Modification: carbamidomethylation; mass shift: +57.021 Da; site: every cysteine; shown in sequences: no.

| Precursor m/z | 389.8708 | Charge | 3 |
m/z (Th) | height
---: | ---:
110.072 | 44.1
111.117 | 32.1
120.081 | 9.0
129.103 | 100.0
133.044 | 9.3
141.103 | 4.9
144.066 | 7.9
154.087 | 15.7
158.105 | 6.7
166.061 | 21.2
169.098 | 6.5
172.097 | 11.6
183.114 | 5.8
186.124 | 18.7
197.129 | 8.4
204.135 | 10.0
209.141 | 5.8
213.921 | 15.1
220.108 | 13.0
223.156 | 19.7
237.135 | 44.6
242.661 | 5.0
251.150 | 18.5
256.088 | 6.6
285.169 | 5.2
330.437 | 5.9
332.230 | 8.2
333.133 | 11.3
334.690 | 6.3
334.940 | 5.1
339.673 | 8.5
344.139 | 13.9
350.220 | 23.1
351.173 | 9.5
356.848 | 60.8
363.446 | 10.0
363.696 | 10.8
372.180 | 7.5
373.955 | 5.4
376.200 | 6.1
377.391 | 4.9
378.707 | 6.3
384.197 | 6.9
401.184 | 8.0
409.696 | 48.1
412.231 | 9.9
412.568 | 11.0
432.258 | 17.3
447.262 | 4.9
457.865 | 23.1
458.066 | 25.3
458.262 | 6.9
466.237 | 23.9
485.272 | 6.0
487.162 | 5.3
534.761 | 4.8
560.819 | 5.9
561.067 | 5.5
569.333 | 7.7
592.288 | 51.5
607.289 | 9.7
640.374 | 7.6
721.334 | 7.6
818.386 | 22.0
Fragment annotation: y(2) +KG 204.135, y(3) +K 332.230, y(4) +D 447.262, y(5) +C 607.289, y(7) +PN 818.386, y(7)++ 409.696, y(8)++ +I 466.237, y(9)++ +H 534.761, y(9)+++ 356.848, b(2) +VH 237.135, b(3) +I 350.220, y(2)-H2O 186.124, y(3)-NH3++ 158.105, y(7)-NH3++ 401.184, a(2) 209.141, parent-NH3+++ 384.197, internal PNCD 487.162, imm(H) 110.072, imm(C(cam)) 133.044
Best hit: VHIPNCDKKG
P(correct): 0.99
Other possibilities: none in contention
Mods: only the fixed ones; Molecular formula: C49H82N16O15S; Monoisotopic mass: 1166.5866 Da; Precursor mass error: +3.4 ppm; Share of listed intensity explained: 38%; Cleavages seen: 7 of 9; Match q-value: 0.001; From protein: Insulin-like growth factor-binding protein 3 (IGFBP3, P17936); Protein's organism: Homo sapiens; Neutral mass: 1166.591 Da

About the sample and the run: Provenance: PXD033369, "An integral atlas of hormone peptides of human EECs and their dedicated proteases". Taxonomy: Homo sapiens. Lysates: urea lysis, methanol/chloroform peptide extraction; supernatants acidified. Reduction/alkylation, Oasis HLB SPE. Nano-LC C18 (Poroshell 50 cm), 95 min gradient, Orbitrap Exploris 480 DDA, stepped HCD. The peptides went into the measurement without being digested by a protease. Mass spectrometer: Orbitrap Exploris 480.